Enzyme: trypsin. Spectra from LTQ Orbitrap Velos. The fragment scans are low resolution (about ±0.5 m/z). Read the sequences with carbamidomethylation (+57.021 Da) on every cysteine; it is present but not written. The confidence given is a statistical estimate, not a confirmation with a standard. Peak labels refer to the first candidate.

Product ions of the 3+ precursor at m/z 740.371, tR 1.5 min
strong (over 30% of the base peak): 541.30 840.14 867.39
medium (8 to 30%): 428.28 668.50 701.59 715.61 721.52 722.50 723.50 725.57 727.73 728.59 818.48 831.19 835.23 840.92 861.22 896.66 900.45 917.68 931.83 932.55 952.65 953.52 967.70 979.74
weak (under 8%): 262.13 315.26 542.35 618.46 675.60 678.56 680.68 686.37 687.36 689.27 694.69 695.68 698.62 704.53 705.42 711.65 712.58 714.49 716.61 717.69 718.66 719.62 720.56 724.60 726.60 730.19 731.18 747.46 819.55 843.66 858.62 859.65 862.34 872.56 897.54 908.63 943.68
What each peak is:
262.13 y2 +SR
618.46 y5 +ENL
747.46 y6 +E
818.48 y7 +A
840.14 y15^2
896.66 y16^2 +L
967.70 y18^2 +AA
428.28 b5
541.30 b6 +L
701.59 b14^2
979.74 b19^2
831.19 y15-H2O^2
952.65 b10-H2O
931.83 y17^2 or y8
542.35 b6 M+1
819.55 y7 M+1
Proposed peptide: DAVAALPGFQFGNIAEENLSR
ID confidence: 0.99
Not ruled out: none
Modifications: none
Theoretical neutral mass: 2218.1018 Da
Share of listed intensity explained: 40%
Bonds covered: 7 of 20
Precursor neutral mass: 2218.091 Da